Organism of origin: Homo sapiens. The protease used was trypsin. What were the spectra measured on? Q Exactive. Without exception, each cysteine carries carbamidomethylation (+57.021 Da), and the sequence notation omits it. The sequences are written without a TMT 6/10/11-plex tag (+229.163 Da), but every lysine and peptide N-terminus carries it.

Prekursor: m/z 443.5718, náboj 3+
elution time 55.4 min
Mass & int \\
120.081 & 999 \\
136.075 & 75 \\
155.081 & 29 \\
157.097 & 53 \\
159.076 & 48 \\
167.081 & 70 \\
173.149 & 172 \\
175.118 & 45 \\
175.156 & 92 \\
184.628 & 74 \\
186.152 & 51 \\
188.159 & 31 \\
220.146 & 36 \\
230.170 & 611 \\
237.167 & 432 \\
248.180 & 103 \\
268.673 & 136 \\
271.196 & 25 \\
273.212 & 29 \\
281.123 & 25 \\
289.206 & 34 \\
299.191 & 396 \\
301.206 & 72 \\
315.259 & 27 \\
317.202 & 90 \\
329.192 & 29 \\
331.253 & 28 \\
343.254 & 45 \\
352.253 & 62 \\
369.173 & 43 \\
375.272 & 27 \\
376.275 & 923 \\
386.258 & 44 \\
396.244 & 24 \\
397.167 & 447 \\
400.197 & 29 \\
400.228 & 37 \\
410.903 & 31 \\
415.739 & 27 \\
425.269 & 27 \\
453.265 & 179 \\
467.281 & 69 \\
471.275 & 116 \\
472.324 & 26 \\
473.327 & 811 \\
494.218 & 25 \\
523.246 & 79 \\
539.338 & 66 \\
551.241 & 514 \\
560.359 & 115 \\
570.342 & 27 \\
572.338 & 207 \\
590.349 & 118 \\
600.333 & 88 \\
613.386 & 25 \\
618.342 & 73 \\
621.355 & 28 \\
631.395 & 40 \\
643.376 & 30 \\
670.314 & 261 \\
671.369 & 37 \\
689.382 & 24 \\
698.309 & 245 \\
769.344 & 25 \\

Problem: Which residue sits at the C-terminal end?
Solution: Residue: lysine (K).

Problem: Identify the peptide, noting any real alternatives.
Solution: S(ph)PGFASPK [0.99]

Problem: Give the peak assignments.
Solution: 376.275 [y1], 473.327 [y2], 237.167 [y2^2], 560.359 [y3], 631.395 [y4], 397.167 [b1], 494.218 [b2], 551.241 [b3], 698.309 [b4], 769.344 [b5], 613.386 [y4-18], 396.244 [b2-98], 453.265 [b3-98], 600.333 [b4-98], 671.369 [b5-98], 369.173 [a1], 523.246 [a3], 670.314 [a4], 155.081 [int. PG], 159.076 [int. AS], 120.081 [Imm-F], 230.170 [whole tag]

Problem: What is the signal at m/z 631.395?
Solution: Peak at m/z 631.395, assigned y4: the last 4 residues (ASPK), charge 1+.

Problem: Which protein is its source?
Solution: Nuclear pore complex protein Nup153 (NUP153, P49790), residues 614 to 621.